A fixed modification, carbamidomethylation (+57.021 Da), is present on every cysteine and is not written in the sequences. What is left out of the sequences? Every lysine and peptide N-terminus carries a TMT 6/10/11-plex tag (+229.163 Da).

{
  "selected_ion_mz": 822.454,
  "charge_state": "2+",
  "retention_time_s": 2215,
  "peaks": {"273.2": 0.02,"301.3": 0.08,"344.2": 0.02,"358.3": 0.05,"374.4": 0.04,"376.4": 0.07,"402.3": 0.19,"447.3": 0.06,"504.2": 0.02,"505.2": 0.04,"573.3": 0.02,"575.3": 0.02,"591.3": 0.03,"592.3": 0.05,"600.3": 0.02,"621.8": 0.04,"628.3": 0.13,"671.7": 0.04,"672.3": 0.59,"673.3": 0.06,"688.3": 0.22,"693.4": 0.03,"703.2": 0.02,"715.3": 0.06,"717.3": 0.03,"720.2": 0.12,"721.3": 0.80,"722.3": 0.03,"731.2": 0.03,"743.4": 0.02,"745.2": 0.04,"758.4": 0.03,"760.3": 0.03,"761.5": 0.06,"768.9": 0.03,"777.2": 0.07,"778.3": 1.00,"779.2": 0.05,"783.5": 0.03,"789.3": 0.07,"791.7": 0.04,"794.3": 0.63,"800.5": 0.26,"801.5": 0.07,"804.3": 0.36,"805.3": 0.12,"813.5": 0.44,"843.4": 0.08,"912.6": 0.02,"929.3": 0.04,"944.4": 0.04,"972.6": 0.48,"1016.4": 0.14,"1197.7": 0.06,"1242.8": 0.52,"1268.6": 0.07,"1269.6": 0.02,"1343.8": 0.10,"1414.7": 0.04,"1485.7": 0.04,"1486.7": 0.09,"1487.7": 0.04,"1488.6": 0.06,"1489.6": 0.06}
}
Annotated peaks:
  376.4 y1
  447.3 y2
  672.3 y4
  1016.4 y7
  1242.8 y9
  1343.8 y10
  301.3 b1
  402.3 b2
  628.3 b4
  715.3 b5
  843.4 b6
  972.6 b7
  1197.7 b9
  1268.6 b10
  358.3 y1-18
  783.5 y5-18
  912.6 y6-17
  273.2 a1
  374.4 a2
  813.5 precursor-18(2+)
  673.3 y4 iso1
  1269.6 b10 iso1
Putative IDs:
1) ATPESQEPQAK 0.99
Chemical formula: C65[13C]8H120N16[15N]2O24; Monoisotopic mass: 1642.8932 Da; Explained intensity: 40%; From protein: MARCKS-related protein (Marcksl1, P28667); Location: 147-157; Cleavage: one end was not made by the enzyme; Residues the ladder does not order: P3-E4, P8-Q9

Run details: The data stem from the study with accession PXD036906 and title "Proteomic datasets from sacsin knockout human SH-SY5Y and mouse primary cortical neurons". Species: Mus musculus. Proteolytic enzyme: trypsin. Ions fragmented via CID. Fragment tolerance: 0.5 m/z.